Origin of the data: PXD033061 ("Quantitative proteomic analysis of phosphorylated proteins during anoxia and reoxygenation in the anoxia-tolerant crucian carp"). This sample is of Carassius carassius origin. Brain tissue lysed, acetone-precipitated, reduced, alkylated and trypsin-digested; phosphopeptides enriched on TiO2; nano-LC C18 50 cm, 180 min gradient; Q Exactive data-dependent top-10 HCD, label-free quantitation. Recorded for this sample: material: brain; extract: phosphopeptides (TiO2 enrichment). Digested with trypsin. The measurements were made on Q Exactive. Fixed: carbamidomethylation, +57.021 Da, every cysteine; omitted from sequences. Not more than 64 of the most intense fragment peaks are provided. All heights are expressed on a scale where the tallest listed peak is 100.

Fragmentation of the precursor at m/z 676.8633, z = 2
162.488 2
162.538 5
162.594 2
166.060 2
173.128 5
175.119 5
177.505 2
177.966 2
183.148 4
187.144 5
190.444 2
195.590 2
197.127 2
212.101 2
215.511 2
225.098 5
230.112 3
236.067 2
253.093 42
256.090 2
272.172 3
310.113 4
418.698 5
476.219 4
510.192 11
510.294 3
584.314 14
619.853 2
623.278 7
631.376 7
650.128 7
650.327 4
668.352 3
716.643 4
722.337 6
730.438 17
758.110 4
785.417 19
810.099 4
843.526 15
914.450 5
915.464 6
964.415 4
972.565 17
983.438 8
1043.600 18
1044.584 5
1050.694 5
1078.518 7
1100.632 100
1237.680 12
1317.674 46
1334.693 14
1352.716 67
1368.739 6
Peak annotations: y1 +R = 175.119 | y5 = 631.376 | y6 +V = 730.438 | y7 +I = 843.526 | y8 +E = 972.565 | y9 +A = 1043.600 | y10 +G = 1100.632 | y11 +H = 1237.680 | b2 +DH = 253.093 | b3 +G = 310.113 | b5 +AE = 510.192 | b6 +I = 623.278 | b7 +V = 722.337 | a2 = 225.098 | prec-NH3++ = 668.352 | prec = 1352.716
Peptide candidates:
1) DHGAEIVIETLR | very strong, 99%
Mods: none
Monoisotopic mass: 1351.7096 Da
Matched intensity: 60%
Protein match: Microtubule-associated protein (LOC113108378, A0A6P6Q501)
Neutral mass: 1351.712 Da
Peptide ends: one end was not made by the enzyme